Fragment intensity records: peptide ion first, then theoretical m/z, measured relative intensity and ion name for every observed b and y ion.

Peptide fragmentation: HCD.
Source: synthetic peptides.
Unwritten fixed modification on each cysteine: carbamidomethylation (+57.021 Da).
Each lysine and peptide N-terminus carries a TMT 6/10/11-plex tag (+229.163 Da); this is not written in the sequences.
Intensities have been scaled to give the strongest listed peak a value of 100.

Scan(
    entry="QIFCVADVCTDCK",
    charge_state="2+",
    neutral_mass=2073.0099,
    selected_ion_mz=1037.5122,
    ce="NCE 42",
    x=[358.229,376.276,471.313,536.306,618.381,651.333,752.381,778.412,877.480,912.412,948.517,1011.480,1063.544,1126.507,1197.544],
    h=[100,19,40,37,20,7,6,20,6,8,3,6,10,1,3],
    assignment=["b1","y1","b2","y2","b3","y3","y4","b4","b5","y5","b6","y6","b7","y7","y8"]
)

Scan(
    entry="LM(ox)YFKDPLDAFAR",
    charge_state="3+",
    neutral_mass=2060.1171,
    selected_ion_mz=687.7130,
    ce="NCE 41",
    x=[175.119,246.156,290.148,343.254,393.224,464.262,490.290,579.289,631.359,636.857,653.353,692.373,704.893,786.425,789.425,799.439,800.421,834.957,904.452],
    h=[31,3,2,22,4,68,3,4,3,9,3,2,4,4,100,7,1,1,4],
    assignment=["y1","y2","y5^2","b1","y3","y4","b2","y5","y9^2","b6^2","b3","y6","y10^2","y11^2","y7","b9^2","b4","b10^2","y8"]
)

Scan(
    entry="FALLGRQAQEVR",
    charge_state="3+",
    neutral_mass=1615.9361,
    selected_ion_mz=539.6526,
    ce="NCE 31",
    x=[175.119,274.187,377.239,444.287,448.276,531.289,543.835,561.360,602.326,607.864,620.860,672.385,674.444,721.919],
    h=[18,58,3,11,5,3,3,16,5,13,5,100,8,16],
    assignment=["y1","y2","b1","b6^2","b2","y4","b8^2","b3","y5","b9^2","y11^2","b10^2","b4","b11^2"]
)

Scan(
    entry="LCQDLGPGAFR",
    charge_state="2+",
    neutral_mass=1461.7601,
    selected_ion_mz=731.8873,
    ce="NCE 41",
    x=[175.119,322.187,343.254,393.224,450.246,503.285,547.299,604.320,631.344,717.404,746.370,832.431,859.455,916.476,960.490,1013.529,1070.550,1120.520,1141.587],
    h=[48,7,35,4,4,24,18,24,12,91,100,9,18,35,6,2,8,14,3],
    assignment=["y1","y2","b1","y3","y4","b2","y5","y6","b3","y7","b4","y8","b5","b6","y9","b7","b8","y10","b9"]
)

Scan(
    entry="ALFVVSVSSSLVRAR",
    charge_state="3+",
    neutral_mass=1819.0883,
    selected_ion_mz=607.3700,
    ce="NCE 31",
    x=[175.119,246.156,301.207,394.741,414.291,438.257,487.791,501.326,531.307,561.360,580.841,614.410,630.375,660.428,701.442,703.909,759.497,760.451,787.977,788.474,823.496,846.529,875.506,1061.606],
    h=[63,12,13,13,17,19,6,6,17,51,19,9,9,100,12,16,37,31,24,37,35,34,27,8],
    assignment=["y1","y2","b1","y7^2","b2","y8^2","y9^2","y4","y10^2","b3","y11^2","y5","y12^2","b4","y6","y13^2","b5","y14^2","b13^2","y7","b14^2","b6","y8","y10"]
)

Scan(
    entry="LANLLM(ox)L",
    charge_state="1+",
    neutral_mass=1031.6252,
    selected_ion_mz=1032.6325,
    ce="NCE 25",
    x=[279.137,343.254,392.221,414.291,528.334,619.348,641.418,690.385,754.502,901.538],
    h=[3,15,2,20,22,2,55,4,100,41],
    assignment=["y2","b1","y3","b2","b3","y5","b4","y6","b5","b6"]
)

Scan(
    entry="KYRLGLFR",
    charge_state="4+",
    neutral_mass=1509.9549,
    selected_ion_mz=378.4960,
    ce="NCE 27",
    x=[175.119,218.139,294.218,302.869,322.187,340.564,359.571,375.749,381.243,397.266,435.271,446.288,462.774,492.293,595.395,605.377],
    h=[46,5,54,70,98,4,16,70,4,39,48,84,27,100,7,30],
    assignment=["y1","y3^2","b1^2","b3^3","y2","b4^3","b5^3","b2^2","y6^2","b6^3","y3","b7^3","y7^2","y4","b6^2","y5"]
)

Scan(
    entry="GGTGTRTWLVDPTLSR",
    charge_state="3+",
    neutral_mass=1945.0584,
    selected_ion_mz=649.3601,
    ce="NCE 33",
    x=[175.119,262.151,380.219,430.743,502.282,523.783,573.336,580.325,629.859,687.372,688.362,786.423,787.431,842.965,886.481,900.515],
    h=[9,1,7,2,1,2,79,4,5,100,20,3,3,1,1,2],
    assignment=["y1","y2","b6^2","b7^2","b4","b8^2","y5","b9^2","b10^2","b11^2","y6","b13^2","y7","b14^2","b15^2","y8"]
)

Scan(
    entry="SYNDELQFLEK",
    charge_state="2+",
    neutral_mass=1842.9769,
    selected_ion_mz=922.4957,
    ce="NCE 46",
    x=[317.202,376.276,480.266,505.318,594.308,618.402,709.335,765.471,838.378,893.529,951.462,1079.521],
    h=[64,41,20,18,21,10,100,6,48,1,12,8],
    assignment=["b1","y1","b2","y2","b3","y3","b4","y4","b5","y5","b6","b7"]
)